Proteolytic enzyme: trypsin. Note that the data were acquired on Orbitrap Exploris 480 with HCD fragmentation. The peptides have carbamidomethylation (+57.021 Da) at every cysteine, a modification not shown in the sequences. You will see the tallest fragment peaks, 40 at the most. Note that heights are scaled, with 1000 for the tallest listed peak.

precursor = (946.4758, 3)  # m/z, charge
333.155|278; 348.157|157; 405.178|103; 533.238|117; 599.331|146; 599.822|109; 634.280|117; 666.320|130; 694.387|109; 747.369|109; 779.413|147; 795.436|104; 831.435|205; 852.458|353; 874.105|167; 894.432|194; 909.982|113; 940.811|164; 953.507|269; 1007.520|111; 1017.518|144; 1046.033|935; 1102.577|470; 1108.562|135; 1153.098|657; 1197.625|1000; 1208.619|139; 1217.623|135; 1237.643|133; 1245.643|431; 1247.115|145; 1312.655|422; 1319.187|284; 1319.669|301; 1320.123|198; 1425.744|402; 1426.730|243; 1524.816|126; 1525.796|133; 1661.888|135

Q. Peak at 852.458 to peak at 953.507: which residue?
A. The distance between the peaks is 101.049, which fits the residue mass of threonine (T), 101.048.

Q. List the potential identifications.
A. AEFGQTLGSEGVHVIDPFTGTGTFITR (99%)

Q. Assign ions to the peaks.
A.
mz,ion
333.155,int. FGQ
348.157,b3
405.178,b4
533.238,b5
634.280,b6
694.387,y6
747.369,b7
795.436,y7
831.435,y15++
852.458,y8
940.811,precursor-NH3+++
953.507,y9
1017.518,y19++
1046.033,y20++
1102.577,y21++
1153.098,y22++
1197.625,y11
1208.619,y23-NH3++
1245.643,y24++
1312.655,y12
1319.187,y25++
1425.744,y13
1524.816,y14
1661.888,y15